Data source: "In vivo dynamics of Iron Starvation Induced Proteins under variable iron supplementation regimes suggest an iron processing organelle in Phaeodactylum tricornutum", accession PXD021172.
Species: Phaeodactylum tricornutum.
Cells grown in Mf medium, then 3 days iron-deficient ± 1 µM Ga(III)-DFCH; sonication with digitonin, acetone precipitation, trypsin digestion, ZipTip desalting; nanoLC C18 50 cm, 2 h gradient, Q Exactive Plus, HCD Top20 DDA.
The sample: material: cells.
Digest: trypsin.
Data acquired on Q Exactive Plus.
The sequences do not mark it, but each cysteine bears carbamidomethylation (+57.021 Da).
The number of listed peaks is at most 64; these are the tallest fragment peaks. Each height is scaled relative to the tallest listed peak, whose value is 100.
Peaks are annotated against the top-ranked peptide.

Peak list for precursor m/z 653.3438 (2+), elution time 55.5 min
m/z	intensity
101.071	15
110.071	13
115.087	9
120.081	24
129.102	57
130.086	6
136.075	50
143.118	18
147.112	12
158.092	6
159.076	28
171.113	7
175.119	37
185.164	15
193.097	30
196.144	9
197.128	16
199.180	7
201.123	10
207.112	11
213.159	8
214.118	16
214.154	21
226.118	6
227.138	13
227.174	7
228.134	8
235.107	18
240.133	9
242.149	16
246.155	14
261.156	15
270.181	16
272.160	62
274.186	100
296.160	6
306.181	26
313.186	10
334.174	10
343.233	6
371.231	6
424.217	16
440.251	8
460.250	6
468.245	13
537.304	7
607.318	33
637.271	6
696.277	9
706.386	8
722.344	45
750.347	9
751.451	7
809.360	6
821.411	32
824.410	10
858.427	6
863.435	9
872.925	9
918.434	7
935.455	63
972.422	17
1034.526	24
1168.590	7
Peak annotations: 175.119 (y1), 274.186 (y2), 460.250 (y4), 607.318 (y5), 722.344 (y6), 821.411 (y7), 935.455 (y8), 1034.526 (y9), 159.076 (b2), 272.160 (b3), 371.231 (b4), 158.092 (y1-NH3), 918.434 (y8-NH3), 468.245 (b5-NH3), 343.233 (a4), 143.118 (int GL-CO), 171.113 (int GL), 185.164 (int LV-CO), 213.159 (int LV), 214.118 (int VN), 270.181 (int GLV), 313.186 (int VNV), 120.081 (imm F)
Leading candidate: TGLVNVDFADVR (0.99)
Formula: C57H92N16O19
Monoisotopic mass: 1304.6725 Da
Bonds covered: 9 of 11
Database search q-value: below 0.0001
Protein's organism: Phaeodactylum tricornutum
Observed mass: 1304.673 Da
Stretches of unproven order: T1-G2, A9-D10